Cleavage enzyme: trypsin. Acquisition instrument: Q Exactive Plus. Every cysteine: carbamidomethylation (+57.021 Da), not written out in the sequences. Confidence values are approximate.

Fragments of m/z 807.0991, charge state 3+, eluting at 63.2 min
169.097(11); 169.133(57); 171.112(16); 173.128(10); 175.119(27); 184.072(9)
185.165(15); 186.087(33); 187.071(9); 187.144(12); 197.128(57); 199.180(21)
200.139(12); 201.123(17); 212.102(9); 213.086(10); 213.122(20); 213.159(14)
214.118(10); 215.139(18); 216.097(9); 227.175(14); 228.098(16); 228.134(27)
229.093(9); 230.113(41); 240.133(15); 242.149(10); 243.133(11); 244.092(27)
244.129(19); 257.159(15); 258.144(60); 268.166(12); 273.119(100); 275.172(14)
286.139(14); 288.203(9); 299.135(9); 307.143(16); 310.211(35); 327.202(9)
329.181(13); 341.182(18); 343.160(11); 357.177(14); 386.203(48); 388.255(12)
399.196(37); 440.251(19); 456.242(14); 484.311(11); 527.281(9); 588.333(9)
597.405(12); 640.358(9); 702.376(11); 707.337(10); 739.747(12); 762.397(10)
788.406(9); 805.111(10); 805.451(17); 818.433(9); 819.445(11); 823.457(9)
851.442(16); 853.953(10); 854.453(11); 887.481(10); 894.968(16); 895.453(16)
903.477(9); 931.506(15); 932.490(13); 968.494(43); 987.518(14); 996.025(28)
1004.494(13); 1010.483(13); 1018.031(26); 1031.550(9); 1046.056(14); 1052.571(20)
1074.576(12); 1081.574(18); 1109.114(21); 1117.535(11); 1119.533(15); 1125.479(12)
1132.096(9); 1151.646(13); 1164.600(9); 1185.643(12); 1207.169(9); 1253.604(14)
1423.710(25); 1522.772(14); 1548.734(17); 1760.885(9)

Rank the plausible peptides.
1) SAVAGDIVALVGLKDTTTGETLCK, probability 99%

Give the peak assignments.
mz,ion
240.133,b3-H2O+
258.144,b3+
307.143,y2+
329.181,b4+
386.203,b5+
707.337,y6+
818.433,y15++
853.953,y16++
854.453,y16++ 13C
894.968,y17-NH3++
903.477,y17++
1010.483,y9+
1046.056,y20++
1081.574,y21++
1253.604,y11+
1423.710,y13+
1522.772,y14+